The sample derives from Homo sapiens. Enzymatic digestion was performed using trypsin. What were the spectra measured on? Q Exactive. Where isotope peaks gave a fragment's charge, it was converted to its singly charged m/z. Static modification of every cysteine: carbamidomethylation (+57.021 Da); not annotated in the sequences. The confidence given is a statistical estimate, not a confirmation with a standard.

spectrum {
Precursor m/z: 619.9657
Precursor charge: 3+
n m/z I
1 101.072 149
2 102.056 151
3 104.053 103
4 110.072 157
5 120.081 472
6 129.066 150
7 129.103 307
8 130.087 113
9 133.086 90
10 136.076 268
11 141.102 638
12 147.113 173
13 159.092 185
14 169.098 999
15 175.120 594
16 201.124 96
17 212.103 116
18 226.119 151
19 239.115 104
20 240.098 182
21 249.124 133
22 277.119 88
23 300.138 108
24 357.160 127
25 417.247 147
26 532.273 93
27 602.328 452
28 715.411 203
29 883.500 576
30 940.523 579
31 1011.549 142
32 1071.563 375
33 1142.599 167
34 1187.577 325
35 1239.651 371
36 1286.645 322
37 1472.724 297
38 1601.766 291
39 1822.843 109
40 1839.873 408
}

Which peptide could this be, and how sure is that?
QQEWVNQQREDIER
Confidence: very strong

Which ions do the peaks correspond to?
| m/z | ion |
|---|---|
| 101.072 | a1 |
| 102.056 | imm E |
| 159.092 | imm W |
| 175.120 | y1 |
| 239.115 | b2-H2O |
| 240.098 | b2-NH3 |
| 417.247 | y3 |
| 532.273 | y4 |
| 1187.577 | y9 |
| 1286.645 | y10 |
| 1472.724 | y11 |
| 1601.766 | y12 |

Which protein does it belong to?
Serine/threonine-protein kinase tousled-like 1 (TLK1, Q9UKI8), residues 328 to 341.